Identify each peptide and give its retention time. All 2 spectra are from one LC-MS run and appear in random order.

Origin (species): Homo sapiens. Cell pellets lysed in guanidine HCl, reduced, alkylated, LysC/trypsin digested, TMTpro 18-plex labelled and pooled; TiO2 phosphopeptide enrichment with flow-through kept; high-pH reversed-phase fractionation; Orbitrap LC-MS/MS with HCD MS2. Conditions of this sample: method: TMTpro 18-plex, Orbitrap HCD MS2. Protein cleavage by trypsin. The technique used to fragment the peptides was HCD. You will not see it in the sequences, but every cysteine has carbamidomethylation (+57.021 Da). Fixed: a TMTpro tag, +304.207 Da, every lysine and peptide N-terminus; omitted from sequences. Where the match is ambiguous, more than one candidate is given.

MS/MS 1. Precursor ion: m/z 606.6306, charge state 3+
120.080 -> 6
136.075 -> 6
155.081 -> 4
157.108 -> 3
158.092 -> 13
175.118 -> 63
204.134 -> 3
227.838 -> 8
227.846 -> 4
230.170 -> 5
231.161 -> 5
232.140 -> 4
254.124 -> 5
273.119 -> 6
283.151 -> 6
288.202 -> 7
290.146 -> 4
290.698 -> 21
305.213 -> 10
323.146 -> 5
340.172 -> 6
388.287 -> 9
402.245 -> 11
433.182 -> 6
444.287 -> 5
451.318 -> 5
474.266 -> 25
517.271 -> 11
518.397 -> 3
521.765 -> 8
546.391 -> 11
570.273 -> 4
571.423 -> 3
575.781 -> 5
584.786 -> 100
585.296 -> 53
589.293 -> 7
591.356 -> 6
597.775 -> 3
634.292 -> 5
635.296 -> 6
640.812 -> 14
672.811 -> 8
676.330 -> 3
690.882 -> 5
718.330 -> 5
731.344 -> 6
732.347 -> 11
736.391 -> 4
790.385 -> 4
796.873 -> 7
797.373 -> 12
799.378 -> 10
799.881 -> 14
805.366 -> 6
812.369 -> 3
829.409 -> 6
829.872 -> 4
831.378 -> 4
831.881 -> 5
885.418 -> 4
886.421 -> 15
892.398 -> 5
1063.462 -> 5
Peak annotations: 120.080 (Imm-F), 157.108 (y1-H2O+), 158.092 (y1-NH3+), 175.118 (y1+), 231.161 (b1++), 273.119 (y2-NH3+), 290.146 (y2+), 305.213 (intact tag), 474.266 (y4+), 585.296 (parent-CH4SO+++), 589.293 (y5+), 591.356 (b2-NH3+), 672.811 (b9++), 718.330 (y6+), 805.366 (y7+), 892.398 (y8+), 1063.462 (y10+)
Best candidate: RFM[Oxidation]GNSSEDALDR, probability 99%
Eluted at 90.8 min

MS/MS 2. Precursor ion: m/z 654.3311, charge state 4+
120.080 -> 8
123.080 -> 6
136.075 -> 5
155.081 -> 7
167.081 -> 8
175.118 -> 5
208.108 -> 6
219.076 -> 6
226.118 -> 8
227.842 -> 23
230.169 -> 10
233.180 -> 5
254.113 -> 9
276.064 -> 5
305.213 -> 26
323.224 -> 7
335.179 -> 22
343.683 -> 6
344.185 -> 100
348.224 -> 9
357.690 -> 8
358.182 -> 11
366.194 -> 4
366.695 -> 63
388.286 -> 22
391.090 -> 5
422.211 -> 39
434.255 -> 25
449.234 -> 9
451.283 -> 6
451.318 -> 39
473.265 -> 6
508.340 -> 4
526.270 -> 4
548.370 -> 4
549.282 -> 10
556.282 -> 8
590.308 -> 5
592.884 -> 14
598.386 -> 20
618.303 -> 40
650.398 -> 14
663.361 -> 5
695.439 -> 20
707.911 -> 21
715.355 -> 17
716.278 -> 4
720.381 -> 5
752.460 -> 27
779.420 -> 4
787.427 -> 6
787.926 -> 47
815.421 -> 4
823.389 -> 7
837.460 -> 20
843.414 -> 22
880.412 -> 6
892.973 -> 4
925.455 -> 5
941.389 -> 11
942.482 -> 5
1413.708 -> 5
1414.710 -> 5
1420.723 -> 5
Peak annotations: 120.080 (Imm-F), 155.081 (internal-GP), 226.118 (internal-PQ), 276.064 (internal-CD), 305.213 (intact tag), 348.224 (y3++), 391.090 (internal-CDD), 434.255 (b1+), 451.318 (y1+), 549.282 (b2+), 592.884 (y5++), 598.386 (y2+), 618.303 (b3-H3PO4+), 650.398 (y6++), 663.361 (internal-DDK), 695.439 (y3+), 707.911 (y7++), 715.355 (b4-H3PO4+), 716.278 (b3+), 720.381 (internal-DDKG), 752.460 (y4+), 787.926 (y8++), 823.389 (internal-CDDK), 837.460 (y9++), 843.414 (b5-H3PO4+), 892.973 (y10-NH3++), 941.389 (b5+), 942.482 (b6-H3PO4+)
Best candidate: EDS[Phospho]PQVCDDKGPFK, probability 99%
Eluted at 138.0 min